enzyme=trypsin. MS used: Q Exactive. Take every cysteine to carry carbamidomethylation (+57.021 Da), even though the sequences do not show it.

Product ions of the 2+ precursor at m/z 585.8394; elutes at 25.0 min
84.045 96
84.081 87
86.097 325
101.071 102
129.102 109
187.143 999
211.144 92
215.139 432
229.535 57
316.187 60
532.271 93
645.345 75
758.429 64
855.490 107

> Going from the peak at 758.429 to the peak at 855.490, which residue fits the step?
The match is proline (P): gap 97.061, residue mass 97.053.

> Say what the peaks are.
* 532.27 = y4
* 645.35 = y5 +I
* 758.43 = y6 +L
* 855.49 = y7 +P
* 215.14 = b2 +TI
* 316.19 = b3 +T
* 129.10 = y1-H2O
* 187.14 = a2
* 211.14 = int PL
* 84.05 = Imm-E-H2O
* 84.08 = Imm-K-NH3
* 86.10 = Imm-L/I
* 101.07 = Imm-Q

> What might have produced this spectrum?
* TITPLIEQQK - 0.99

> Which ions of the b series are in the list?
b2 and b3.